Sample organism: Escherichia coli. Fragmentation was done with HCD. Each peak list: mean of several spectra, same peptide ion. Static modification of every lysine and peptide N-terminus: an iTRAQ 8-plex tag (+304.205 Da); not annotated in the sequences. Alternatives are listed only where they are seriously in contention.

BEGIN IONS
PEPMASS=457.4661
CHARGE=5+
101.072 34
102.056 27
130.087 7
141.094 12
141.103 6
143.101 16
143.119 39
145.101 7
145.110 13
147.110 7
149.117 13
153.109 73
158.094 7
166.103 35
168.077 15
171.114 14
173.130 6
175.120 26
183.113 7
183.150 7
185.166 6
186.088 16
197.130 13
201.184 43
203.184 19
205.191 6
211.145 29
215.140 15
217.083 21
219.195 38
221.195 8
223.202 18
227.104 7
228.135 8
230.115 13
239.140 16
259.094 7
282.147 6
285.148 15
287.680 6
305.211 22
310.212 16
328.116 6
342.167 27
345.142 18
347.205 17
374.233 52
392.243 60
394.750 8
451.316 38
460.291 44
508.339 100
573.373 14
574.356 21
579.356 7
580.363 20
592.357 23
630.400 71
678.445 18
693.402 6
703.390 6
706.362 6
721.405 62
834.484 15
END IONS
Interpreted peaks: 451.316 = y1 +K; 508.339 = y2 +G; 678.445 = y4 +GL; 392.243 = b1 +S; 592.357 = b3 +IS; 721.405 = b4 +E; 834.484 = b5 +I; 703.390 = b4-H2O; 693.402 = a4; 228.135 = int(GLG); 345.142 = int(TQD); 101.072 = imm. Q; 102.056 = imm. E; 305.211 = intact tag
Ranking:
* SISEITQDSLVQGLGK (prob. 0.90)
Molecular formula: C85[13C]14H171N25[15N]2O33; Intensity explained: 32%; Backbone bonds with an ion: 7 of 15; From protein: L-lactate dehydrogenase (lldD, P33232); Residues: 366-381; Order taken from the database: I2-S3, T6-Q12, G13-L14